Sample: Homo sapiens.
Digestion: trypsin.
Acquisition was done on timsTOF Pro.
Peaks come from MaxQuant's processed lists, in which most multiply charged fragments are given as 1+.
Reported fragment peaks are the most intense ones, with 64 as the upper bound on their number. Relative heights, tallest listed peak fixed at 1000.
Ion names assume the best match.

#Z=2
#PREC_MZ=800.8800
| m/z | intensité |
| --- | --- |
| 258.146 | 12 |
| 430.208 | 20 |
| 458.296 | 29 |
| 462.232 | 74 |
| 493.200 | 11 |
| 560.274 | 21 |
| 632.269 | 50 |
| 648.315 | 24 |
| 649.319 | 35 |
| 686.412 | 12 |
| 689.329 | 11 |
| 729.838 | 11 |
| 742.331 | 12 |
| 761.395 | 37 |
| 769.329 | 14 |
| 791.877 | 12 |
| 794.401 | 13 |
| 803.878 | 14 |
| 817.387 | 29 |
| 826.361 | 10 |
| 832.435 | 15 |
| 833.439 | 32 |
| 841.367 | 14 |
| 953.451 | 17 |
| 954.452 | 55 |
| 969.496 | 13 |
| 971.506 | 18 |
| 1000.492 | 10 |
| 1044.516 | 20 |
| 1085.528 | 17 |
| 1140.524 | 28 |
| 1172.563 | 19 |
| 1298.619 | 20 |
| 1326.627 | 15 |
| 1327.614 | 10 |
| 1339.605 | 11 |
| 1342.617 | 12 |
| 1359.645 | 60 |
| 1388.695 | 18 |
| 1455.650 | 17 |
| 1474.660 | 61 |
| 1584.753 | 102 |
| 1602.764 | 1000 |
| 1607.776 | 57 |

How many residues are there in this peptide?
The peptide is 12 residues long.

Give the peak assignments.
y(3) 462.232 | y(4) 648.315 | y(5) 761.395 | y(6) 832.435 | y(7) 969.496 | b(3) 430.208 | b(5) 632.269 | b(6) 769.329 | b(8) 953.451 | y(2)-H2O 258.146 | y(11)-NH3 1455.650 | precursor-H2O^2 791.877

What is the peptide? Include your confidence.
KDWSDHALWWEK
Certainty: 99%

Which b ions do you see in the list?
b3, b5, b6 and b8.